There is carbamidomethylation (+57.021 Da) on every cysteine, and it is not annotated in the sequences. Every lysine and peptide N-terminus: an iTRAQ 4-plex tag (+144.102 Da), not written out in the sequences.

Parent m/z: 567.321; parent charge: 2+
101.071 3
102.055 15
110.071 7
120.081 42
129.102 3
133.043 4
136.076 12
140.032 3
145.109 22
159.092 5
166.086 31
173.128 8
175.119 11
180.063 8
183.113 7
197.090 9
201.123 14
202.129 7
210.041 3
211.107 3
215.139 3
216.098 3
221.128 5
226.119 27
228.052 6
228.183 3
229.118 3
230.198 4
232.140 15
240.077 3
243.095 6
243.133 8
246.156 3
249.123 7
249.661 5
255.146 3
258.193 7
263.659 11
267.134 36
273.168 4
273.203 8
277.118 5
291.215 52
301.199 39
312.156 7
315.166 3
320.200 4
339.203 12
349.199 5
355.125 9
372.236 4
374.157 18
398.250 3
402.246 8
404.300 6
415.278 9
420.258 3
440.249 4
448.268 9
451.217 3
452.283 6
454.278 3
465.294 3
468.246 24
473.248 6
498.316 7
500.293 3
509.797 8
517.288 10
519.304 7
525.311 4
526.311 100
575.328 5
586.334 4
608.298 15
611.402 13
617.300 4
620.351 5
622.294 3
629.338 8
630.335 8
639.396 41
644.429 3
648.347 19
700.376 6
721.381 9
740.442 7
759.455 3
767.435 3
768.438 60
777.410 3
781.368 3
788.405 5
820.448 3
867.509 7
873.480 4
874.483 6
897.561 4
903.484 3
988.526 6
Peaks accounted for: 166.086: y1 +F | 267.134: y2 +T | 202.129: b1 +G | 301.199: b2 +V | 398.250: b3 +P | 526.311: b4 +Q | 639.396: b5 +I | 768.438: b6 +E | 867.509: b7 +V | 249.123: y2-H2O | 273.203: a2 | 498.316: a4 | 611.402: a5 | 740.442: a6 | 339.203: PQI internal | 468.246: PQIE internal | 101.071: imm Q | 102.055: imm E | 120.081: imm F | 145.109: cleaved tag
Sequence: GVPQIEVTF [confident, 99%]
Modifications: only the fixed ones | Share of listed intensity explained: 47% | Neutral mass: 1132.627 Da | Cleavage: one end was not made by the enzyme | Stretches of unproven order: none

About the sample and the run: Source organism: Mus musculus. Experimental condition: material: sperm; itraq mix: Cmtm4 knockout and wild type. Enzymatic digestion was performed using trypsin. Acquisition was done on Q Exactive.